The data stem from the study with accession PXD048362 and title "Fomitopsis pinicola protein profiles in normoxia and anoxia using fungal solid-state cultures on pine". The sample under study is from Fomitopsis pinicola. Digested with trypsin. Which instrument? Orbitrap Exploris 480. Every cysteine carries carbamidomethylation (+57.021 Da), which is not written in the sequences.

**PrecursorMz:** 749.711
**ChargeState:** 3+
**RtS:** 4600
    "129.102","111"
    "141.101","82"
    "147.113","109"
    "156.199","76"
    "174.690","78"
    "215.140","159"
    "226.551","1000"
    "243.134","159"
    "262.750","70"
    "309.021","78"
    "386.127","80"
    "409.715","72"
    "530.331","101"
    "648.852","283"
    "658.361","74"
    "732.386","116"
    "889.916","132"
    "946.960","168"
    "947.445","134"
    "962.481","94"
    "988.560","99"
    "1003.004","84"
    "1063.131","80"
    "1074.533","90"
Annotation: 215.140: a2+; 243.134: b2+; 530.331: y4+; 732.386: y6+; 889.916: y15++; 962.481: y8+; 1003.004: y17++
Suggested sequence: ELILADRDMVETESDEILR
Certainty: 90%
PTMs: none; Elemental formula: C94H159N25O36S; Intensity explained: 24%; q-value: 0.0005; Residues whose order the peaks leave open: E1-L2, A5-E11, T12-E13, S14-D15, E16-R19